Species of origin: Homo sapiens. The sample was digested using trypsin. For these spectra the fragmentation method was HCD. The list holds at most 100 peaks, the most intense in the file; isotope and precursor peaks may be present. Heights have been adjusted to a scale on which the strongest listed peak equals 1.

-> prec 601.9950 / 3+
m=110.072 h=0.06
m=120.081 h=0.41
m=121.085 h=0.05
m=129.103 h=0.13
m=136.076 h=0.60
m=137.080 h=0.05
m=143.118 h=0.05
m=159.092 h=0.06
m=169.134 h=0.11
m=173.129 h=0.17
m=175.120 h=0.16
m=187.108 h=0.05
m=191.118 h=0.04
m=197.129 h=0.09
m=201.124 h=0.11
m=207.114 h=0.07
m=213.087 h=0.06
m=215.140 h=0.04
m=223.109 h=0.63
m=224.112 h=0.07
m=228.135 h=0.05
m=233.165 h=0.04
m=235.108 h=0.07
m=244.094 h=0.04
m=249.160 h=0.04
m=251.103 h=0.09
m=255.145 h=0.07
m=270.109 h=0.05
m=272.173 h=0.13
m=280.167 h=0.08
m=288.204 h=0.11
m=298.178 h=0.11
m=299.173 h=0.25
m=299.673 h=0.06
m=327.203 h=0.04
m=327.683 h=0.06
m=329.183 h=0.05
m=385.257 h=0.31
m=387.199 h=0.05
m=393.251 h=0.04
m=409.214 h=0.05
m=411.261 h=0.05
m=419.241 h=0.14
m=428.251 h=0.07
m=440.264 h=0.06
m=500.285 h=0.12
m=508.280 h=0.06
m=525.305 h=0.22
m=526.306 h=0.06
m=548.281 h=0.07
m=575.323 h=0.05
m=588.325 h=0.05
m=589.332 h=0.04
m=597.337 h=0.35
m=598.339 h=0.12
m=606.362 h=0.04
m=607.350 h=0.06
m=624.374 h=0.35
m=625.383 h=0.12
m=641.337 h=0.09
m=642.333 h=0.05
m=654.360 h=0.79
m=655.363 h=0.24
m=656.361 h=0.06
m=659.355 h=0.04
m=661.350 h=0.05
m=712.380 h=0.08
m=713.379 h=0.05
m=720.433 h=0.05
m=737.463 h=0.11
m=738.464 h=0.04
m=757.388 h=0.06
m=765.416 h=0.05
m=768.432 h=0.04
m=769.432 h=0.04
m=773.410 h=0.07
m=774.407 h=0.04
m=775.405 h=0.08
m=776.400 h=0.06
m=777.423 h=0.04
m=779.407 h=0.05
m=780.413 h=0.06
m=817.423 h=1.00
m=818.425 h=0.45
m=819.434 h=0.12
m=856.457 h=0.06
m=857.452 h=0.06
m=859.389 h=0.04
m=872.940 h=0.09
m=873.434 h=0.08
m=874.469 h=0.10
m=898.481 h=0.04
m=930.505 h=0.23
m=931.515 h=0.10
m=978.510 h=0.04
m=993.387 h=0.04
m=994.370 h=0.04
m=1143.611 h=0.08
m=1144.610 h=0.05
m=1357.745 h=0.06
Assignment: SYPVTLNVLYGPDLPR 0.99
Modifications: none | Formula: C84H130N20O24 | Calculated monoisotopic mass: 1802.9567 Da | Mass error: +3.6 ppm | Intensity explained: 73% | Cleavages seen: 12 of 15 | Measured neutral mass: 1802.963 Da
What each peak is: 136.076: Y immonium, 137.080: Y immonium M+1, 169.134: internal PV-CO, 173.129: internal VT-CO, 175.120: y1, 197.129: internal PV, 201.124: internal VT, 213.087: internal PD, 215.140: internal TL, 223.109: a2, 224.112: a2 M+1, 228.135: internal LN, 251.103: b2, 255.145: y2-NH3, 270.109: internal GPD, 272.173: y2, 280.167: internal PVT-H2O, 298.178: internal PVT, 299.173: y5++, 299.673: y5++ M+1, 327.203: internal LNV, 327.683: y6++, 329.183: internal TLN, 385.257: y3, 409.214: y7++, 411.261: internal PVTL, 428.251: internal VTLN, 500.285: y4, 525.305: internal PVTLN, 526.306: internal PVTLN M+1, 597.337: y5, 598.339: y5 M+1, 624.374: internal PVTLNV, 625.383: internal PVTLNV M+1, 654.360: y6, 655.363: y6 M+1, 656.361: y6 M+2, 661.350: b6, 757.388: b7-H2O, 768.432: y14-H2O++, 775.405: b7, 817.423: y7, 818.425: y7 M+1, 819.434: y7 M+2, 856.457: b8-H2O, 857.452: b8-NH3, 874.469: b8, 930.505: y8, 931.515: y8 M+1, 1143.611: y10, 1144.610: y10 M+1, 1357.745: y12